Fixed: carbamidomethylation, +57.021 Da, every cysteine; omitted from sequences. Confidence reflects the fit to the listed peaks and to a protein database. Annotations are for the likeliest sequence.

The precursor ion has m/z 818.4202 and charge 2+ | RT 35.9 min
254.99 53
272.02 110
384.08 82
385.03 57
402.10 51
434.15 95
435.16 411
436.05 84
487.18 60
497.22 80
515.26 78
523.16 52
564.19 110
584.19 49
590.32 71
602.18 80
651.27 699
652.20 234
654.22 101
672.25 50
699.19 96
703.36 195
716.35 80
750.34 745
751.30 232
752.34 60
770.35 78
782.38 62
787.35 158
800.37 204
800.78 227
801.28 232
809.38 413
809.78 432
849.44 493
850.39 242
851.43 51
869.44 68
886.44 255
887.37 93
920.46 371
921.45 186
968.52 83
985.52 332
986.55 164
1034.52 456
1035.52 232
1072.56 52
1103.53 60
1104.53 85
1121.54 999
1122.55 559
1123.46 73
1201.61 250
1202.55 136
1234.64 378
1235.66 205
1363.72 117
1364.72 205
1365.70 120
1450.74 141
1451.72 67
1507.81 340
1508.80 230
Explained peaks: 272.02 [y2 +PR], 435.16 [y3 +Y], 564.19 [y4 +E], 651.27 [y5 +S], 750.34 [y6 +V], 849.44 [y7 +V], 920.46 [y8 +A], 1034.52 [y9 +N], 1121.54 [y10 +S], 1234.64 [y11 +L], 1363.72 [y12 +E], 1450.74 [y13 +S], 1507.81 [y14 +G], 402.10 [b4], 515.26 [b5 +L], 602.18 [b6 +S], 716.35 [b7 +N], 787.35 [b8 +A], 886.44 [b9 +V], 985.52 [b10 +V], 1072.56 [b11 +S], 1201.61 [b12 +E], 1364.72 [b13 +Y], 1103.53 [y10-H2O], 1104.53 [y10-NH3], 384.08 [b4-H2O], 497.22 [b5-H2O], 584.19 [b6-H2O], 770.35 [b8-NH3], 869.44 [b9-NH3], 968.52 [b10-NH3], 487.18 [a5], 809.78 [prec-H2O++], 436.05 [y3 isotope], 652.20 [y5 isotope], 751.30 [y6 isotope], 850.39 [y7 isotope], 887.37 [b9 isotope], 921.45 [y8 isotope], 986.55 [b10 isotope], 1035.52 [y9 isotope], 1122.55 [y10 isotope], 1202.55 [b12 isotope], 1235.66 [y11 isotope], 1365.70 [b13 isotope], 1451.72 [y13 isotope], 1508.80 [y14 isotope]
Proposed sequence: KGSELSNAVVSEYPR
Confidence: 99%
Not ruled out: none
Formula: C70H114N20O25 | Precursor error: -0.3 ppm | Share of listed intensity explained: 84% | Cleavages seen: 13 of 14 | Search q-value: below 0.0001 | Neutral mass: 1634.826 Da

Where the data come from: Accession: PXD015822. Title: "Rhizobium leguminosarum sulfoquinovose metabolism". The sample originates from Rhizobium cf. leguminosarum. The sample: material: whole cell lysate; treatment: sulfoquinovose. Digested with trypsin. Run on LTQ Orbitrap Elite, fragmented with CID. Fragments were measured at unit resolution, so match them within 0.5 m/z.